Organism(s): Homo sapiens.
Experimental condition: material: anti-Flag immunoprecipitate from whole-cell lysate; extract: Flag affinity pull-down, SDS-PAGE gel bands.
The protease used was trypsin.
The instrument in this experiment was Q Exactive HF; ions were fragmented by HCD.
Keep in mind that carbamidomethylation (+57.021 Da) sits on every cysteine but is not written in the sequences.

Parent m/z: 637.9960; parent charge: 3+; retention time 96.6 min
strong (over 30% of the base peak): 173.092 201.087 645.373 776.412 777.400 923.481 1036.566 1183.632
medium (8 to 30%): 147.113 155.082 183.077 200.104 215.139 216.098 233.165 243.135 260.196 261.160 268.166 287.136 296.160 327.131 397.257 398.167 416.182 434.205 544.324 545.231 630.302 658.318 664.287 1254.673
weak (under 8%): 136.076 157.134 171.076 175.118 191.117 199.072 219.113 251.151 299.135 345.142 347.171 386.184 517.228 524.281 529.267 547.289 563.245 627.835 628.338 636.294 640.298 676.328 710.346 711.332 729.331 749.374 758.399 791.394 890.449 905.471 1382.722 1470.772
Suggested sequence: EAIESGAAFLFMTFHLK [0.99]
Modified residues: none; Theoretical neutral mass: 1910.9601 Da; Precursor mass error: +3.2 ppm; Explained intensity: 69%; Organism: Homo sapiens; Order taken from the database: E1-A2, I3-S5, G6-A7
Fragment assignments: {"147.11": "y1", "173.09": "a2", "183.08": "b2-H2O", "191.12": "AF-CO internal", "200.10": "GAA internal", "201.09": "b2", "215.14": "IE-CO internal", "216.10": "SGA internal", "219.11": "AF internal", "233.17": "FL-CO internal", "243.14": "IE internal", "251.15": "HL internal", "260.20": "y2", "261.16": "FL internal", "287.14": "SGAA internal", "296.16": "b3-H2O", "345.14": "ESGA internal", "347.17": "GAAF internal", "386.18": "TFH internal", "397.26": "y3", "544.32": "y4", "627.84": "y10++", "628.34": "y5-NH3", "640.30": "b7-H2O", "645.37": "y5", "711.33": "b8-H2O", "758.40": "y6-H2O", "776.41": "y6", "791.39": "y14-NH3++", "905.47": "y7-H2O", "923.48": "y7", "1036.57": "y8", "1183.63": "y9", "1254.67": "y10", "1382.72": "y12"}